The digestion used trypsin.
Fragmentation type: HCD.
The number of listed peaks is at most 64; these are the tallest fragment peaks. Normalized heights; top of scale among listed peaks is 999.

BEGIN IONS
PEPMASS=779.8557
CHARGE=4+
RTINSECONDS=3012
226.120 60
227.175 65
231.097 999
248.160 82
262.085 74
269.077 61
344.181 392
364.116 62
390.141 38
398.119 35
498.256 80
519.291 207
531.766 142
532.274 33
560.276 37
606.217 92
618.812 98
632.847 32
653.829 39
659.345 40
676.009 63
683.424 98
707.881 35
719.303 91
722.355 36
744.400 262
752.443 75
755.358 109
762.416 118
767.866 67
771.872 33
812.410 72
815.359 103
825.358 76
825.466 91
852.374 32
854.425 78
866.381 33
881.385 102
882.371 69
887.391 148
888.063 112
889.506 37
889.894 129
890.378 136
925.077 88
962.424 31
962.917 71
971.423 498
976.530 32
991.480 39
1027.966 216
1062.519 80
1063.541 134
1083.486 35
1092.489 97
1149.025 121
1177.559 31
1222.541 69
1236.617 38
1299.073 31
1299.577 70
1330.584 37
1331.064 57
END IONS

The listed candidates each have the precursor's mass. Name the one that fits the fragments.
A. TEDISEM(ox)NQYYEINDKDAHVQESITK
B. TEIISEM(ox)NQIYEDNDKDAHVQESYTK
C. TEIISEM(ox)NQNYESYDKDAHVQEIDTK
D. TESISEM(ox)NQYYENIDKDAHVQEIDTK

Answer B: TEIISEM(ox)NQIYEDNDKDAHVQESYTK. The b and y ions that match come to 3 for A, 21 for B, 10 for C and 2 for D.

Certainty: confident, 99%
Ion assignments: {"internal II": 227.175, "b2": 231.097, "y2": 248.160, "internal M(ox)N": 262.085, "b3": 344.181, "internal SEM(ox)": 364.116, "internal M(ox)NQ": 390.141, "y4": 498.256, "y9^2": 531.766, "y6": 755.358, "y13^2": 767.866, "y20^3": 815.359, "y14^2": 825.358, "y7": 854.425, "y15-NH3^2": 881.385, "y22^3": 887.391, "y15^2": 889.894, "y23^3": 925.077, "y16-H2O^2": 962.424, "y16-NH3^2": 962.917, "y16^2": 971.423, "y8": 991.480, "b17^2": 1027.966, "y9": 1062.519, "y18-NH3^2": 1083.486, "y19^2": 1149.025, "y10": 1177.559, "y20^2": 1222.541, "y22^2": 1330.584}